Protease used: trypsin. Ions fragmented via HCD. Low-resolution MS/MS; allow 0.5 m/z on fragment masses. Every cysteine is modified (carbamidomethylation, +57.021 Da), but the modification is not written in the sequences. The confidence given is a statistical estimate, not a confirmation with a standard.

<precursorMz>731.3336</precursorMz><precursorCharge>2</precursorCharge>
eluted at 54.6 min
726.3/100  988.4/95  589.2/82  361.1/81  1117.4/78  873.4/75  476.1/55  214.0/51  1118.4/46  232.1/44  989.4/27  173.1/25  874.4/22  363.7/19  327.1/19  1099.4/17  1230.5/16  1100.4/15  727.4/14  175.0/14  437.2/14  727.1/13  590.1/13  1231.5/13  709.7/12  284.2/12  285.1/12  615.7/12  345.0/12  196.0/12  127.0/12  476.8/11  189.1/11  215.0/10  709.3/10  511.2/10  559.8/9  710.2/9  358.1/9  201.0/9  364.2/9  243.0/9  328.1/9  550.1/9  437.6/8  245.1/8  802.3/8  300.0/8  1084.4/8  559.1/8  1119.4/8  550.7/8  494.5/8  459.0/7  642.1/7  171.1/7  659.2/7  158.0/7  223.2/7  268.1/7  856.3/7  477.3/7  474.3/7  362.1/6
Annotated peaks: {"175.0": "y1 +R", "361.1": "y3 +EG", "476.1": "y4 +D", "726.3": "y6 +HL", "363.7": "y6^2", "873.4": "y7 +F", "988.4": "y8 +D", "1117.4": "y9 +E", "559.1": "y9^2", "659.2": "y11^2 +SL", "345.0": "b3 +[Carbamyl]-TSL", "474.3": "b4 +E", "158.0": "y1-NH3", "459.0": "y4-NH3", "709.3": "y6-NH3", "1099.4": "y9-H2O", "327.1": "b3-H2O", "214.0": "b2-H2O or y2-H2O", "232.1": "y2 or b2", "437.2": "y7^2 or b7^2", "589.2": "y5 or b5", "615.7": "y10^2 or b10^2", "1230.5": "y10 or b10", "362.1": "y3 M+1", "874.4": "y7 M+1", "989.4": "y8 M+1", "1118.4": "y9 M+1"}
Candidate sequences:
- [Carbamyl]-TSLEDFHLDEGR | probable
Molecular formula: C61H92N18O24
Calculated mass: 1460.6532 Da
Precursor error: -0.4 ppm
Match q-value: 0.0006
Observed mass: 1460.653 Da
Order not shown by the fragments: S2-L3, H7-L8, E10-G11